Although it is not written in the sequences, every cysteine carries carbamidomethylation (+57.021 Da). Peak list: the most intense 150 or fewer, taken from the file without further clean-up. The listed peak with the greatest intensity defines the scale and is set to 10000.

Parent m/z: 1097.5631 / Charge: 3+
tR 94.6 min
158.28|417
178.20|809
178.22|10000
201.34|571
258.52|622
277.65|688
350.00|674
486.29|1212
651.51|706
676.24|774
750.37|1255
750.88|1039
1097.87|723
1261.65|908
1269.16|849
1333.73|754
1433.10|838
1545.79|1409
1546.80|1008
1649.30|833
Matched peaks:
- y(13)+, 1545.79
- b(14)++, 750.37
- y(4)+, 486.29
- b(14)++ isotope, 750.88
- y(13)+ isotope, 1546.80
- y(10)+, 1261.65
Peptide: (-17.03)-QKVEGTEPTTAFNLFVGNLNFNK(+114.04)SAPELK (confidence 60%)
Observed mass: 3289.667 Da

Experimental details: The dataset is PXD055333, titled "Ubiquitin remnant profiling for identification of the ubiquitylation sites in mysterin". The sample was taken from Homo sapiens. Peptides were generated by digestion with trypsin. Instrument and fragmentation method: Orbitrap Fusion Lumos, HCD.